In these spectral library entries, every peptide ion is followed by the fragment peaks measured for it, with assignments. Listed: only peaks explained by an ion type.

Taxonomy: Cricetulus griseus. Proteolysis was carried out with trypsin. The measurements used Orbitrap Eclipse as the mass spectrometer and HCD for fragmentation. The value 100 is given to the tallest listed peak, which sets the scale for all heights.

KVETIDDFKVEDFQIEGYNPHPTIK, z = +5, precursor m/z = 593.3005
BEGIN PEAKS
344.1458=12% = internal-IDD
346.7080=13% = y6²⁺
458.3006=50% = y4
513.7697=27% = y9²⁺
569.2872=38% = y10-H2O²⁺
571.3459=15% = b5
578.2932=39% = y10²⁺
595.3539=12% = y5
634.8322=25% = y11²⁺
652.8392=16% = b11²⁺
692.4088=55% = y6
710.3518=100% = b12²⁺
783.8841=24% = b13²⁺
801.4029=13% = b7
806.4490=13% = y7
847.9155=12% = b14²⁺
948.4685=15% = b8
1026.5294=24% = y9
END PEAKS
Confidence in the match: near certain, 99%

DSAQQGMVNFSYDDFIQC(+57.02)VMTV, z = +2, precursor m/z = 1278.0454
BEGIN PEAKS
200.1032=17% = internal-AQ
205.0997=16% = internal-MT-CO
219.1338=49% = y2
232.1122=33% = internal-C(+57.02)V-CO
233.0954=63% = internal-MT
242.1509=24% = internal-IQ
256.0930=45% = b3-H2O
257.1244=27% = internal-QQ
260.1057=56% = internal-C(+57.02)V
289.0969=45% = internal-QC(+57.02)
332.1627=34% = y3-H2O
350.1738=50% = y3
388.1633=37% = internal-QC(+57.02)V
391.1461=37% = internal-C(+57.02)VM
402.1635=42% = b4
491.2126=17% = internal-DDFI
512.2188=21% = b5-H2O
519.2074=21% = internal-QC(+57.02)VM
530.2248=41% = b5
587.2427=36% = b6
591.2610=18% = y5-H2O
609.2707=18% = y5
700.2713=23% = b7-H2O
701.2654=33% = b7-NH3
718.2808=86% = b7
737.3289=41% = y6
799.3348=29% = b8-H2O
800.3263=37% = b8-NH3
817.3440=100% = b8
914.3743=18% = b9-NH3
1061.4397=25% = b10-NH3
1078.4604=91% = b10
1148.4828=30% = b11-NH3
1165.5057=25% = b11
1310.5536=19% = b12-H2O
1541.6008=18% = b14-NH3
1558.6179=24% = b14
1559.6156=27% = b14 iso1
1687.6560=18% = b15-H2O
1705.6714=26% = b15
1819.8096=18% = y15-H2O
END PEAKS
Confidence in the match: near certain, 99%

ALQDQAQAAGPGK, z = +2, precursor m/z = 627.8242
BEGIN PEAKS
147.1125=11% = y1
155.0813=5% = internal-GP
157.1330=100% = a2
185.1278=43% = b2
200.1024=4% = internal-QA
204.1343=9% = y2
216.0974=3% = internal-QD-CO
242.1491=12% = internal-LQ
244.0920=31% = internal-QD
271.1408=3% = internal-AQA
283.1765=6% = y3-H2O
301.1860=42% = y3
313.1872=16% = b3
315.1297=6% = internal-DQA
340.1976=6% = y4-H2O
357.1781=6% = internal-LQD
358.2078=77% = y4
372.1482=10% = internal-QDQ
428.2137=11% = b4
429.2447=43% = y5
443.1891=11% = internal-QDQA
500.2809=55% = y6
526.7581=61% = y11-H2O²⁺
535.7624=16% = y11²⁺
556.2707=5% = b5
592.3072=4% = y12²⁺
611.3182=23% = y7-NH3
682.3536=3% = y8-NH3
699.3755=65% = y8
810.4055=15% = y9-NH3
826.4043=4% = b8
827.4334=32% = y9
925.4425=8% = y10-NH3
942.4600=92% = y10
1052.5104=5% = y11-H2O
1053.4927=28% = y11-NH3
1070.5186=32% = y11
END PEAKS
Confidence in the match: near certain, 99%

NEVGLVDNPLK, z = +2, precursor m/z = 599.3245
BEGIN PEAKS
129.1018=76% = y1-H2O
130.0861=19% = y1-NH3
147.1121=41% = y1
216.0977=54% = a2
226.0811=30% = b2-H2O
244.0917=82% = b2
343.1606=21% = b3
357.2480=56% = y3
471.2901=20% = y4
586.3158=16% = y5
590.8102=19% = precursor-NH3²⁺
685.3857=32% = y6
855.4898=100% = y8
954.5566=61% = y9
END PEAKS
Confidence in the match: near certain, 99%